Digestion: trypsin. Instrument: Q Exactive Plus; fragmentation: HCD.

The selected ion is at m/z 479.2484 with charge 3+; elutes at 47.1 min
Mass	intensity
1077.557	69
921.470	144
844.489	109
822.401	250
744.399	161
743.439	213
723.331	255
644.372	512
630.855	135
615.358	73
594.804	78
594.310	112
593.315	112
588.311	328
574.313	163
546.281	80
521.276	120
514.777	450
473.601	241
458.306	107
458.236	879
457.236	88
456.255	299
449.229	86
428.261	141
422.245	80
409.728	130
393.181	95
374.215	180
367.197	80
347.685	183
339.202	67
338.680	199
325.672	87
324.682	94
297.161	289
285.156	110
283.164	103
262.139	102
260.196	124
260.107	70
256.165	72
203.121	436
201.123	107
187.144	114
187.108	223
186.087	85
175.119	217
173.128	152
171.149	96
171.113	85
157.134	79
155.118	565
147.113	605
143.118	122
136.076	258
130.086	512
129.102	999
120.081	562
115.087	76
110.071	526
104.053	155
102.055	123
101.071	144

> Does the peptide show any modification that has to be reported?
No, none.

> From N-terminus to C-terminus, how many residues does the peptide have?
13 residues.

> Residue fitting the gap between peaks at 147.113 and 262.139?
The gap comes to 115.026. The residue that fits is aspartate (D), residue mass 115.027.

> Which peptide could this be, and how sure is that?
VMQGVVVSDKMDK
Chance of being right: 99%

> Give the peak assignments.
129.102 -> y(1)-H2O, 147.113 -> y(1), 130.086 -> y(1)-NH3, 203.121 -> a(2), 723.331 -> y(6), 822.401 -> y(7), 104.053 -> immonium M, 101.071 -> immonium Q, 921.470 -> y(8), 521.276 -> y(4), 594.310 -> y(11)-H2O^2+, 285.156 -> internal QGV, 262.139 -> y(2), 393.181 -> y(3), 594.804 -> y(11)-NH3^2+, 256.165 -> internal GVV, 1077.557 -> y(10)
Likely interfering peptide: REGIHTVGELVAR/3 at m/z 479.60, with 175.119 -> y(1), 456.255 -> b(4), 458.306 -> y(4), 593.315 -> b(5), 644.372 -> y(6), 743.439 -> y(7), 844.489 -> y(8)